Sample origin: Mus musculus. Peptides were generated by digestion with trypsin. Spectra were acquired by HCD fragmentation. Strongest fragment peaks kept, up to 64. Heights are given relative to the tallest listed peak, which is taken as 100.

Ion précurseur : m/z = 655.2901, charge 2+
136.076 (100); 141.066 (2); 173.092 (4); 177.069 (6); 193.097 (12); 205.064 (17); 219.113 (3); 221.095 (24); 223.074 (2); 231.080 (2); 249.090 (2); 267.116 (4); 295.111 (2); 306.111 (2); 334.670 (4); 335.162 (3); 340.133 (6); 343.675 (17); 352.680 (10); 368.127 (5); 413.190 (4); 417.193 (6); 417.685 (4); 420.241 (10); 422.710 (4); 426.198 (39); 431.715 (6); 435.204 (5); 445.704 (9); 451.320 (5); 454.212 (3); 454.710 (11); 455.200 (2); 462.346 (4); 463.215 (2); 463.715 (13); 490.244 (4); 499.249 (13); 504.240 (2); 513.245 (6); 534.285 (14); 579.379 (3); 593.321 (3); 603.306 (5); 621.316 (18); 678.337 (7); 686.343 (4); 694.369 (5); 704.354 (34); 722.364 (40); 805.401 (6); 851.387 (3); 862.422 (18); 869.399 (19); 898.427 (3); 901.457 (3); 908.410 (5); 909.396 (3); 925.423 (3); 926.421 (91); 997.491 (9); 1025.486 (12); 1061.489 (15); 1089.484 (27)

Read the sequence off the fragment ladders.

Precursor (2+) at m/z 655.2901: neutral mass 1308.566 Da.

b-ion series, N-terminus onward, starting at 1.007 (a proton):
b1 420.241: +419.234 = D with the terminal +304.21
b2 534.285: +114.044 = N
b3 621.316: +87.031 = S
b4 722.364: +101.048 = T
b5 869.399: +147.035 = M(+15.99)
b6 926.421: +57.022 = G
b7 1089.484: +163.063 = Y
Interval from the last b ion to the full peptide (MH+ less H2O): 202.08 = possibly A + M, or D + S, or T + T (order not shown)

That gives (tmtpro)-DNSTM(ox)GY[202.08 Da]; these steps do not settle the rest.

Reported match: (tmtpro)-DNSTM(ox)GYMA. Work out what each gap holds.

Gap 202.08 -> MA (202.078)
The peptide's calculated mass is 1308.565 Da.

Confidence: 99%
Fragment matches: y2 (221.095); b1 (420.241); b2 (534.285); b3 (621.316); b4 (722.364); b5 (869.399); b6 (926.421); b7 (1089.484); b3-H2O (603.306); b4-H2O (704.354); b5-CH4SO (805.401); b5-H2O (851.387); b6-CH4SO (862.422); b6-H2O (908.410); b6-NH3 (909.396); b7-CH4SO (1025.486); a3 (593.321); a4 (694.369); a6 (898.427); a7 (1061.489); internal-M(ox)G-CO (177.069); internal-M(ox)G (205.064); internal-TM(ox)-H2O (231.080); internal-TM(ox) (249.090); internal-YM-CO (267.116); internal-YM (295.111); internal-TM(ox)G (306.111); internal-M(ox)GY (368.127); immonium Y (136.076)